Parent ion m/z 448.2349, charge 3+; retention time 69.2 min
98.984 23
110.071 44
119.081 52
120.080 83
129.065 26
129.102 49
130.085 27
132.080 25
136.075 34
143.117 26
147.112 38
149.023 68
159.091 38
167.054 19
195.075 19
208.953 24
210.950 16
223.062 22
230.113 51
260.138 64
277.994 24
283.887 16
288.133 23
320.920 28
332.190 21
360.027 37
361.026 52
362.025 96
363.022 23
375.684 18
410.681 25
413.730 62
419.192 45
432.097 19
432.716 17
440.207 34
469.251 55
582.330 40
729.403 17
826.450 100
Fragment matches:
147.112,y1
332.190,y3
469.251,y4
582.330,y5
729.403,y6
826.450,y7
413.730,y7^2
230.113,b2
129.102,y1-18
130.085,y1-17
110.071,imm H
120.080,imm F
159.091,imm W
Rank 1: TQTWPFLHNAK
ID confidence: very high, 99%
Other possibilities: none found
Chemical formula: C63H91N17O16; Precursor error: -0.1 ppm; Bonds covered: 7 of 10; Taxon: Bacillus atrophaeus; Order not fixed by the main ion series: T1-Q2, T3-W4, N9-A10

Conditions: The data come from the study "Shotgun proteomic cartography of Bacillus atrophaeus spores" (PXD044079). The sample derives from Bacillus atrophaeus ATCC 9372. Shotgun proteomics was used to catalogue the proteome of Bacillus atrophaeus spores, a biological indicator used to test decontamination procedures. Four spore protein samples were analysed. The peptides come from proteins digested with trypsin. Data were collected on Q Exactive HF.